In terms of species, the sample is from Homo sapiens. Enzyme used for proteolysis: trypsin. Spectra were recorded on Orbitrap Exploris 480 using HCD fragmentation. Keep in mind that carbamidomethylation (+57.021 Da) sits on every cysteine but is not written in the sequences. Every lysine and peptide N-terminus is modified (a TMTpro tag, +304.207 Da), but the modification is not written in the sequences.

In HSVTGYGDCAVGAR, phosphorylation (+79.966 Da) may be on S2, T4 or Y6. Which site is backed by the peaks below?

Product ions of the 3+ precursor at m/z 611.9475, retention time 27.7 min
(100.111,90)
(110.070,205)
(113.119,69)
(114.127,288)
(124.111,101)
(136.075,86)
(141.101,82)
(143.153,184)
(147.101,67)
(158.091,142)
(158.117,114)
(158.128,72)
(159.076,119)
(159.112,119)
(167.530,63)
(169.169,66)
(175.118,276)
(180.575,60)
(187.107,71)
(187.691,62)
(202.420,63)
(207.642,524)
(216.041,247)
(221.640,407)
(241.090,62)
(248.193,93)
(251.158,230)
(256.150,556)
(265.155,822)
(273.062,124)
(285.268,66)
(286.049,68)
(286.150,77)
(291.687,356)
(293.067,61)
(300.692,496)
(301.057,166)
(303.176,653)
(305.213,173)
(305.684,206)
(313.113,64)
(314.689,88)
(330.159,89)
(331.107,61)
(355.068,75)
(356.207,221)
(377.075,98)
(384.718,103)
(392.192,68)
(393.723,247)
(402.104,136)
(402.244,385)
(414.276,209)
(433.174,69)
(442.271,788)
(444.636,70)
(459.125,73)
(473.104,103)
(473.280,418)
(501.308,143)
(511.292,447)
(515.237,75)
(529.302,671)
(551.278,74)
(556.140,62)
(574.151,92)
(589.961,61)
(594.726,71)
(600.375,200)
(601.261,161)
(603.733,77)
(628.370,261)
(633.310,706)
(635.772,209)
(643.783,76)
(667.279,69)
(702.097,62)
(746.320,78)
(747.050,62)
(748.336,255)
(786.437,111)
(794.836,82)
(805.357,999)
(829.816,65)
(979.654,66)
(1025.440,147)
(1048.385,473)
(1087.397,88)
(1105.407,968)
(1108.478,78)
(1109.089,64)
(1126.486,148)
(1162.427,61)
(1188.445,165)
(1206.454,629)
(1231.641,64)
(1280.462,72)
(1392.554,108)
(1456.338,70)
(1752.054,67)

The site is Y6, that is, HSVTGY(+79.97)GDCAVGAR. The evidence from b5^2 at 393.723, y9 at 1048.385 and y10 at 1105.407 fits Y6 and not T4. Putting the modification on Y6 matches b2^2 at 265.155, b2 at 529.302 and y10 at 1105.407; putting it on S2 does not.

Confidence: near certain
Peak identities:
mz,ion
805.357,y8
1105.407,y10
265.155,b2^2
442.271,b1
633.310,y6
529.302,b2
303.176,y3
1206.454,y11
256.150,b2-H2O^2
1048.385,y9
511.292,b2-H2O
473.280,y5
221.640,b1^2
402.244,y4
175.118,y1
628.370,b3
748.336,y7
393.723,b5^2
216.041,imm(Y(ph))
356.207,b4-H2O^2
414.276,a1
305.684,b3-H2O^2
110.070,imm(H)
600.375,a3
305.213,cleaved tag
301.057,int(GY(+79.97))
1188.445,y11-H2O
601.261,b8^2
501.308,a2
158.091,y1-NH3
402.104,int(TGY(+79.97))
273.062,int(GY(+79.97)-CO)
159.076,int(TG)
159.112,int(SV-CO)
786.437,b5
1392.554,y13
473.104,int(GY(+79.97)GD)
384.718,b5-H2O^2
1087.397,y10-H2O
314.689,b3^2
136.075,imm(Y)
794.836,b12^2
286.150,y3-NH3
603.733,y11^2
515.237,b6^2
459.125,int(TGY(+79.97)G)
187.107,int(SV)
594.726,y11-H2O^2